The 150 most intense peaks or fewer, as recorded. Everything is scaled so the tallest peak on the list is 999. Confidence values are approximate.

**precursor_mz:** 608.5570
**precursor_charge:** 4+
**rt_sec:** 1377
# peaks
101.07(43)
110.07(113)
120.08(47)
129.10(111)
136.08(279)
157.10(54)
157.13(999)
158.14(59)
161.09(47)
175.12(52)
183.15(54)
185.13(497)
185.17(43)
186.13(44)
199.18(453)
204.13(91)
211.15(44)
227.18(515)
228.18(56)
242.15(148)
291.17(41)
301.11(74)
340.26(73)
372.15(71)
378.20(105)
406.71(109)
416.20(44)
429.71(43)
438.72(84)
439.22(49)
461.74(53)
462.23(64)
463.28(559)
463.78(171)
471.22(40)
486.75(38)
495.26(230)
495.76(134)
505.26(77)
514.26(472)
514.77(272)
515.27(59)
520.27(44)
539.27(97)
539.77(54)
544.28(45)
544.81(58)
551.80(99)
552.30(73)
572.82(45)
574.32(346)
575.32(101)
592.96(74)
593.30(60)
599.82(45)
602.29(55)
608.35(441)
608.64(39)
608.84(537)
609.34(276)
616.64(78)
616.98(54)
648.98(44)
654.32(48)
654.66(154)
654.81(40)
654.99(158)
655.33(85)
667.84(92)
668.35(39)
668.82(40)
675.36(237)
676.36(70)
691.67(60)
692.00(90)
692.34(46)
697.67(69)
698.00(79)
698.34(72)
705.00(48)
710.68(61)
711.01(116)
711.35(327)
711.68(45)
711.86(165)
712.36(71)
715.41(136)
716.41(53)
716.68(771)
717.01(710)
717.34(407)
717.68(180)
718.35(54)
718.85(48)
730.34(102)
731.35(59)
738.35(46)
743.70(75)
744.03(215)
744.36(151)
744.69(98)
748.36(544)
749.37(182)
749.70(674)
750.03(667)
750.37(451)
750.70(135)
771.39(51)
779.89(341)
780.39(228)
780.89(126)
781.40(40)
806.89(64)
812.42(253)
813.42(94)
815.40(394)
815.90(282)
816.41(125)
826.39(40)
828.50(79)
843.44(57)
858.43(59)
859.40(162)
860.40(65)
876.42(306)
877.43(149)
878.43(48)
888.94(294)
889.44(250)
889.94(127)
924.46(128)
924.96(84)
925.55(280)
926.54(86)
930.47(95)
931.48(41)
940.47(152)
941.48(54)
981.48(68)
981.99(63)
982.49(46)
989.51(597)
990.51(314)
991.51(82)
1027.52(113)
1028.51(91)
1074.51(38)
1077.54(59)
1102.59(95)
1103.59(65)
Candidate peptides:
1) AIVGENAFAHSSGIHQHGILNCR, 99%
Chemical formula: C104H163N35O31S
Explained intensity: 51%
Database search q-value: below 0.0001
Source protein: 2-isopropylmalate synthase (leuA, B2ULC1)
Precursor neutral mass: 2430.199 Da
Residues whose order the peaks leave open: A1-I2, S12-I14, H15-Q16, G18-I19, L20-C22
Marked peaks: imm(Q) (101.07), imm(H) (110.07), imm(F) (120.08), internal VG-CO (129.10), internal VG (157.10), a2 (157.13), a2 isotope (158.14), y1 (175.12), b2 (185.13), b2 isotope (186.13), internal IL-CO (199.18), internal IL (227.18), internal IL isotope (228.18), internal GEN (301.11), internal GENA (372.15), y7^2 (406.71), y8-NH3^2 (462.23), y4 (505.26), y14^3 (520.27), y9^2 (539.27), y9^2 isotope (539.77), y16^3 (592.96), y17^3 (616.64), y17^3 isotope (616.98), y18^3 (654.66), y12^2 (667.84), y6 (675.36), y6 isotope (676.36), y19^3 (697.67), y19^3 isotope (698.00), y19^3 2nd isotope (698.34), y13^2 (711.35), y20^3 (716.68), y20^3 isotope (717.01), y20^3 2nd isotope (717.34), y20^3 3rd isotope (717.68), y21^3 (749.70), y21^3 isotope (750.03), y21^3 2nd isotope (750.37), y21^3 3rd isotope (750.70), y14^2 (779.89), y14^2 isotope (780.39), y14^2 2nd isotope (780.89), y14^2 3rd isotope (781.40), y15-NH3^2 (806.89), y7 (812.42), y7 isotope (813.42), y15^2 (815.40), y15^2 isotope (815.90), y15^2 2nd isotope (816.41), y16^2 (888.94), y16^2 isotope (889.44), y16^2 2nd isotope (889.94), y17^2 (924.46), y17^2 isotope (924.96), y18^2 (981.48), y20^2 (1074.51), y9 (1077.54)

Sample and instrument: The specimen is from Akkermansia muciniphila ATCC BAA-835. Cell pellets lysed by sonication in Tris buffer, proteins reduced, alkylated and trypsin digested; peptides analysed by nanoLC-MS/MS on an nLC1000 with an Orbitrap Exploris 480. Sample details: strain: MucT (ATCC BAA-835); material: cells; medium: basal medium; treatment: vehicle control; time: 12 h. Protease used: trypsin. MS instrument: Orbitrap Exploris 480 | fragmentation: HCD.